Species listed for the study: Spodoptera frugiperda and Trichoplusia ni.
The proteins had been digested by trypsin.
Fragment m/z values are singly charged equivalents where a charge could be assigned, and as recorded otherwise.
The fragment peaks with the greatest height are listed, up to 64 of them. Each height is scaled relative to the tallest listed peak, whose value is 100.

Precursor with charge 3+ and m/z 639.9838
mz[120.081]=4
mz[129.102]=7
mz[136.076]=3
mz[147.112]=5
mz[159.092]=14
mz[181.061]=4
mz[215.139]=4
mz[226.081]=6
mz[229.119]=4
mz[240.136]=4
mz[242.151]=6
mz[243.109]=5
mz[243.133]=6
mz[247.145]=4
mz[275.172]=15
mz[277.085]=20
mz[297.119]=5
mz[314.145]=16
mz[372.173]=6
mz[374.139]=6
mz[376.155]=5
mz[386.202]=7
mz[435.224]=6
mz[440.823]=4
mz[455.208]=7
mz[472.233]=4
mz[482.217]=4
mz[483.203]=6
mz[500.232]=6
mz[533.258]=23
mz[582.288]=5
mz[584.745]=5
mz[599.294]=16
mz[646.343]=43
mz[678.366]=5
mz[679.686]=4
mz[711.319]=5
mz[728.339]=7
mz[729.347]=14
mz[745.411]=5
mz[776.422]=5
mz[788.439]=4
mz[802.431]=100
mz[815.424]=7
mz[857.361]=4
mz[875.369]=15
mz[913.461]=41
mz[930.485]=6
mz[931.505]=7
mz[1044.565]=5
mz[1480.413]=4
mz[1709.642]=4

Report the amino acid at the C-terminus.
Lysine [K].

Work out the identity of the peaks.
- 802.431: y7
- 646.343: y5
- 913.461: y8-NH3
- 533.258: y4
- 277.085: int EM[+15.9949]
- 314.145: b3
- 599.294: b5
- 875.369: b7
- 275.172: y2
- 159.092: W immonium
- 386.202: y3-H2O
- 129.102: y1-H2O
- 728.339: b6
- 930.485: y8
- 242.151: int LQ
- 226.081: b2-NH3
- 483.203: b4-NH3
- 243.133: int LE
- 500.232: b4
- 376.155: int VEM[+15.9949]
- 243.109: b2
- 297.119: b3-NH3
- 745.411: y6
- 147.112: y1
- 711.319: b6-NH3
- 482.217: b4-H2O
- 472.233: a4
- 229.119: int VE
- 857.361: b7-H2O
- 215.139: int LE-CO

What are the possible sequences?
QNAWVEM[+15.9949]LQGVLEEQK [0.99]

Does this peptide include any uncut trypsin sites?
Missed sites: 0.

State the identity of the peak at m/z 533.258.
Peak at m/z 533.258, assigned y4: the last 4 residues (EEQK), charge 1+.